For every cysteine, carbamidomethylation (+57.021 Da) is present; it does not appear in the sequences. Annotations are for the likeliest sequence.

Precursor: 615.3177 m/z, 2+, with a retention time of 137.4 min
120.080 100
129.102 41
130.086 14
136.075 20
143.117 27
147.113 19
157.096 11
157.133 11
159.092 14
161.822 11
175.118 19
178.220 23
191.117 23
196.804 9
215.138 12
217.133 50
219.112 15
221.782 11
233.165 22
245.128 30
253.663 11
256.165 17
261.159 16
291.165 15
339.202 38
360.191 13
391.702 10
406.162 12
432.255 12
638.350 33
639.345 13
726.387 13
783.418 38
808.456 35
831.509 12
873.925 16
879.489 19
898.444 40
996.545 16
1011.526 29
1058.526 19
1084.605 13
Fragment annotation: 120.080 (imm(F)) | 898.444 (y8) | 783.418 (y7) | 1011.526 (y9) | 191.117 (a2) | 175.118 (y1) | 219.112 (b2) | 726.387 (y6) | 432.255 (y4)
Best candidate: FALDGFFGSLR (confident)
Modifications: none
Mass error: -2.6 ppm
Bond coverage: 6 of 10
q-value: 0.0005
From protein: Hydroxysteroid 11-beta-dehydrogenase 1-like protein (HSD11B1L, Q7Z5J1)
Measured neutral mass: 1228.621 Da

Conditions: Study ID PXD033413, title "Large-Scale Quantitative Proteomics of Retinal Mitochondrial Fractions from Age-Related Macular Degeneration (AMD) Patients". The sample is from Homo sapiens. Sample conditions: material: retinal pigment epithelium, organelle-enriched fraction; clinical group: no AMD (Minnesota Grading System stage 1). Digestion was done with trypsin. Data were collected on Orbitrap Fusion Lumos.